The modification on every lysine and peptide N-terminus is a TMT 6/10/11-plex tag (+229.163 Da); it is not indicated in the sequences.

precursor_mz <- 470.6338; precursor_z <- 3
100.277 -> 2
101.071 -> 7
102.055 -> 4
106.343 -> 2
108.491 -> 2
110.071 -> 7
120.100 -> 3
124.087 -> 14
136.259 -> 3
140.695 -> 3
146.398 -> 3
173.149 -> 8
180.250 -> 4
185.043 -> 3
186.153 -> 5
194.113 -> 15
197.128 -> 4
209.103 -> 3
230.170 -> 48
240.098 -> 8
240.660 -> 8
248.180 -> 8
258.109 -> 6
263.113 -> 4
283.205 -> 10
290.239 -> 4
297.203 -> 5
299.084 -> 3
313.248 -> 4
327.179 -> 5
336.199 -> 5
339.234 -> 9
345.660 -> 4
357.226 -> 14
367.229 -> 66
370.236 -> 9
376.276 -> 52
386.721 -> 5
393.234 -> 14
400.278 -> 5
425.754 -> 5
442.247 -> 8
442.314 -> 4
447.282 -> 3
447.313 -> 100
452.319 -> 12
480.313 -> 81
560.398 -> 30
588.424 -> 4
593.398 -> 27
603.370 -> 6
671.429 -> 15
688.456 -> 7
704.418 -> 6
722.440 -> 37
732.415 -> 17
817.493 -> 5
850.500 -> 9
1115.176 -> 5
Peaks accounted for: 376.28 y1 +K | 447.31 y2 +A | 560.40 y3 +L | 688.46 y4 +Q | 817.49 y5 +E | 367.23 b1 +H | 480.31 b2 +L | 240.66 b2²⁺ | 593.40 b3 +L | 297.20 b3²⁺ | 722.44 b4 +E | 850.50 b5 +Q | 425.75 b5²⁺ | 671.43 y4-NH3 | 339.23 a1 | 452.32 a2 | 240.10 EQ-H2O internal | 258.11 EQ internal | 101.07 Imm-Q | 102.06 Imm-E | 110.07 Imm-H | 230.17 cleaved tag
First choice: HLLEQLAK
P(correct): 0.99
Mods: only the fixed ones
Monoisotopic mass: 1408.8808 Da
Mass error: -0.9 ppm
Matched intensity: 71%
Backbone bonds with an ion: 7 of 7
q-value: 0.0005
Observed mass: 1408.880 Da
Stretches of unproven order: none

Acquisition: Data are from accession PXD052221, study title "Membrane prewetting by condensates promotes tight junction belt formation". The sample was taken from Canis lupus familiaris. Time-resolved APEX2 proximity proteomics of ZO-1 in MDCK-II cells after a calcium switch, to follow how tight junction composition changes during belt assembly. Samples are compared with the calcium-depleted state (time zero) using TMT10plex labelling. Sample conditions: strain: MDCK-II. Proteins were subjected to digestion with trypsin. Instrument: Orbitrap Fusion Lumos.